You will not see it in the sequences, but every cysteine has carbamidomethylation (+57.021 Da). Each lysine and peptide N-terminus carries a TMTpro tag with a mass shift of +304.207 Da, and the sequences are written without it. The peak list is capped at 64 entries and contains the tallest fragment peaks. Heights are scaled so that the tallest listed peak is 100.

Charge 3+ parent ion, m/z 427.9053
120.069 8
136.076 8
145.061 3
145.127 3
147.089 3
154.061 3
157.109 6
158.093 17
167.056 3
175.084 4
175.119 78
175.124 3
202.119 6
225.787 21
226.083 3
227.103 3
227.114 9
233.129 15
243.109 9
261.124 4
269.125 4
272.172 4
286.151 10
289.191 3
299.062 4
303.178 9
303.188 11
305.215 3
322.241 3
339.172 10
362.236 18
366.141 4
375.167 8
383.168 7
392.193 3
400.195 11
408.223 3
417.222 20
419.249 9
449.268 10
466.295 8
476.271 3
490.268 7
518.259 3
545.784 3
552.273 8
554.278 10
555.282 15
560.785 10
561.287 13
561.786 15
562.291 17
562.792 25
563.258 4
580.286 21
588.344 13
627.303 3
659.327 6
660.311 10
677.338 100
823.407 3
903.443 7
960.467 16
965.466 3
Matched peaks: 175.119 -> y1 | 303.178 -> y2 | 417.222 -> y3 | 580.286 -> y4 | 677.338 -> y5 | 339.172 -> y5²⁺ | 362.236 -> b1 | 449.268 -> b2 | 303.188 -> b3²⁺ | 490.268 -> b6²⁺ | 157.109 -> y1-H2O | 158.093 -> y1-NH3 | 286.151 -> y2-NH3 | 400.195 -> y3-NH3 | 563.258 -> y4-NH3 | 660.311 -> y5-NH3 | 903.443 -> y7-NH3 | 588.344 -> b3-NH3 | 545.784 -> b7-NH3²⁺ | 233.129 -> internal PY-CO | 243.109 -> internal NQ | 261.124 -> internal PY | 375.167 -> internal PYN | 136.076 -> Y immonium | 305.215 -> cleaved tag
Match: GSRPYNQR - near certain, 99%
PTMs: only the fixed ones; Formula: C48[13C]7H89N17[15N]2O16; Calculated monoisotopic mass: 1280.6910 Da; Precursor error: +2.4 ppm; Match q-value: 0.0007; Source protein: Plasmolipin (Pllp, P47987); Position in protein: 133-140

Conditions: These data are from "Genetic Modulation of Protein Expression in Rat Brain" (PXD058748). Sample origin: Rattus norvegicus. Conditions of this sample: material: whole brain. The sample was digested using trypsin. Instrument used: Orbitrap Fusion. Fragmentation used: HCD.